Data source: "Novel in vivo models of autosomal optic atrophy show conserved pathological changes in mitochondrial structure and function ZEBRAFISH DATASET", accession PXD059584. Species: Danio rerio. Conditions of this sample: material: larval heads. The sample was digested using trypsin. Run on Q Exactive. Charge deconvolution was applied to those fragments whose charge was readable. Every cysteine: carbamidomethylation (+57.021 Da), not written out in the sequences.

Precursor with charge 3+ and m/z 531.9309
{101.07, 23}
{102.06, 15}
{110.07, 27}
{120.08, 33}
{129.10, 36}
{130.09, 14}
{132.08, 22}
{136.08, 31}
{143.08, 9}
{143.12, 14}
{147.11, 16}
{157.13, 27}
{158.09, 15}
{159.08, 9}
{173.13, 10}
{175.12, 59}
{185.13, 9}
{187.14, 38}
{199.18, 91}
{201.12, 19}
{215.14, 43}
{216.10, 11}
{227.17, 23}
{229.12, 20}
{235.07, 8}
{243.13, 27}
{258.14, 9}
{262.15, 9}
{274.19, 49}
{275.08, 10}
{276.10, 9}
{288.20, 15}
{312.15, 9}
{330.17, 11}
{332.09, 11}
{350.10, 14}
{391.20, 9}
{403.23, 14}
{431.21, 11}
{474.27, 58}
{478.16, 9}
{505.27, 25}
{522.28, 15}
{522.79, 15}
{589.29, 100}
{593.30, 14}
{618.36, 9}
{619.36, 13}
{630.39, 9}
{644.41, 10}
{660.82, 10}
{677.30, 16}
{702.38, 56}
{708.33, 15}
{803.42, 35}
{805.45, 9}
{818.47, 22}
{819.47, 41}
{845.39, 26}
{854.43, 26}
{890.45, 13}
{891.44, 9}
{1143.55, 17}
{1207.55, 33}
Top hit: IIDSM[Oxidation]QSTLDAEVR [almost certain]
Precursor mass error: -0.4 ppm | Protein match: Myosin heavy chain, fast skeletal muscle (myhb, F1QVX3) | Protein's organism: Danio rerio | Observed mass: 1592.771 Da | Stretches of unproven order: D3-Q6
Fragment ions:
101.07 → Q immonium
102.06 → E immonium
158.09 → y1-NH3
175.12 → y1
199.18 → a2
227.17 → b2
274.19 → y2
312.15 → internal-TLD-H2O
330.17 → internal-TLD
332.09 → internal-DSM[Oxidation]-H2O
350.10 → internal-DSM[Oxidation]
403.23 → y3
474.27 → y4
478.16 → internal-DSM[Oxidation]Q
589.29 → y5
702.38 → y6
803.42 → y7
890.45 → y8